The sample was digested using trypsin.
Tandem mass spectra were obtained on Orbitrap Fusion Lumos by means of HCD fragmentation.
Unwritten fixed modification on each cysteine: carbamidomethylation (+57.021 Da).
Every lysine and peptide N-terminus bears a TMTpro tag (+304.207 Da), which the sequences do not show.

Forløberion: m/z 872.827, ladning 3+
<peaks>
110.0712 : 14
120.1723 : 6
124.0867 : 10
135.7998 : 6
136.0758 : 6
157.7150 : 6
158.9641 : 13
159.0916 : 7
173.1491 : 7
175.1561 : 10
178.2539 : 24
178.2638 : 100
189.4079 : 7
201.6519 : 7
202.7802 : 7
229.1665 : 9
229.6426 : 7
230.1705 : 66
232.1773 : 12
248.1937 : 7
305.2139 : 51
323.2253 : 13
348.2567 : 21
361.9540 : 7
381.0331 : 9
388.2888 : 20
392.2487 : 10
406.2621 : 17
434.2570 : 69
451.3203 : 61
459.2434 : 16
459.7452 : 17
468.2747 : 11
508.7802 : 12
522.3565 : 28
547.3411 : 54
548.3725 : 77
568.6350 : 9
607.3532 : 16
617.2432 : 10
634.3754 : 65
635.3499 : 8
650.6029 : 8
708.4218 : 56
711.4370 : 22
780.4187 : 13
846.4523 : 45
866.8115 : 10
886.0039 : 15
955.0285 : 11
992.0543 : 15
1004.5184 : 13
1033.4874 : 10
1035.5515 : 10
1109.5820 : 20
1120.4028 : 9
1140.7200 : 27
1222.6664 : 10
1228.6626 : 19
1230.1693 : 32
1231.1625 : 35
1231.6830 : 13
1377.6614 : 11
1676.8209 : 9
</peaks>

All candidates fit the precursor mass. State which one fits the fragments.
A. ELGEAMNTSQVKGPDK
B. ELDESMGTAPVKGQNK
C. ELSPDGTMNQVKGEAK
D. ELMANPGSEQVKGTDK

Option: C; peptide: ELSPDGTMNQVKGEAK.

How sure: very high, 99%
Fragment ions: y_1 = 451.3203 | y_2 = 522.3565 | y_4 = 708.4218 | y_5 = 1140.7200 | y_11(2+) = 886.0039 | y_13(2+) = 992.0543 | y_14(2+) = 1035.5515 | b_1 = 434.2570 | b_2 = 547.3411 | b_3 = 634.3754 | b_5 = 846.4523 | b_7 = 1004.5184 | b_10 = 1377.6614 | b_12(2+) = 955.0285 | a_1 = 406.2621 | precursor-H2O(3+) = 866.8115 | tag ion = 305.2139